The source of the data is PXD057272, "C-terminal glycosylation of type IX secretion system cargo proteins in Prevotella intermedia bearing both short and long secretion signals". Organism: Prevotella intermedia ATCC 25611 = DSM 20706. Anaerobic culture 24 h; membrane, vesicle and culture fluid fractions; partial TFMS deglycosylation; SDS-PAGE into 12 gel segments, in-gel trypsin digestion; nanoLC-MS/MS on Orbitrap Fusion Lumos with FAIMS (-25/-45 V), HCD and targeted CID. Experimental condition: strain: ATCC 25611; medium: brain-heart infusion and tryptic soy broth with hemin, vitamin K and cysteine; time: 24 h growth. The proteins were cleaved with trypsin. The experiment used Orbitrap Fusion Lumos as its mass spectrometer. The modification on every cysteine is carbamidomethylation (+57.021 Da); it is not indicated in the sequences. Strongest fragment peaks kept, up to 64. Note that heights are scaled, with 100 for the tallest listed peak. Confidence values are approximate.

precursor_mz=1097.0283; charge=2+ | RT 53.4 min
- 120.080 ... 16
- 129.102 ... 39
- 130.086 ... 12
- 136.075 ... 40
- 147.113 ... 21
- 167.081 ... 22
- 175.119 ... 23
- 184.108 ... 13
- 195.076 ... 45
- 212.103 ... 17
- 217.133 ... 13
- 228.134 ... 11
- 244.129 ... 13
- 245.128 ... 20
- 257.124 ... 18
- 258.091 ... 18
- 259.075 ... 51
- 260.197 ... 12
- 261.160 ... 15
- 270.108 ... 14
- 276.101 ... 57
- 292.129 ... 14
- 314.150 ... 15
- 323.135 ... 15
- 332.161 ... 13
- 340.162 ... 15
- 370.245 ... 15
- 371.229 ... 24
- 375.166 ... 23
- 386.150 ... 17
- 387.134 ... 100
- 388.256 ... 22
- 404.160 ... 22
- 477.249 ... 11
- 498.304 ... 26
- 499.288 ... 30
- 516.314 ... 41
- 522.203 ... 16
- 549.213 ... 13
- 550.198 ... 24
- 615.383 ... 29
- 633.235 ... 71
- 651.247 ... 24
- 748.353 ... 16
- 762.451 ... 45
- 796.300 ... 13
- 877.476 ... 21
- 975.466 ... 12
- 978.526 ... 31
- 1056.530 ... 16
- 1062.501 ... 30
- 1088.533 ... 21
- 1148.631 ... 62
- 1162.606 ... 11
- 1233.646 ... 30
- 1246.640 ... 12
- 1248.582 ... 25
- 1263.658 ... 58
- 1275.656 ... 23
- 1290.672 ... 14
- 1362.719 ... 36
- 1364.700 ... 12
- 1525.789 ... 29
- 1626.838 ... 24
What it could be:
1) QM[+15.9949]QYTYVDGLTDFVQQLK (0.99)
Modified residues: oxidation on M2
Monoisotopic mass: 2192.0460 Da
Share of listed intensity explained: 65%
Cleavages seen: 15 of 17
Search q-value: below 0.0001
Precursor neutral mass: 2192.042 Da
Marked peaks:
y1	147.113
y2	260.197
y3	388.256
y4	516.314
y5	615.383
y6	762.451
y7	877.476
y8	978.526
y10	1148.631
y11	1263.658
y12	1362.719
y13	1525.789
y14	1626.838
b2	276.101
b3	404.160
y1-H2O	129.102
y1-NH3	130.086
y3-H2O	370.245
y3-NH3	371.229
y4-H2O	498.304
y4-NH3	499.288
y11-NH3	1246.640
b2-CH4SO	212.103
b2-H2O	258.091
b2-NH3	259.075
b3-CH4SO	340.162
b3-H2O	386.150
b3-NH3	387.134
b4-H2O	549.213
b4-NH3	550.198
b5-NH3	651.247
VQ internal	228.134
QQ internal	257.124
QY internal	292.129
immonium F	120.080
immonium Y	136.075
Probably co-isolated: FPSISDWIWSNQANAAQMK, 2+, precursor 1097.52. Ions: b2 245.128, b3 332.161, y4 477.249, y9 975.466, y10 1062.501, y11 1248.582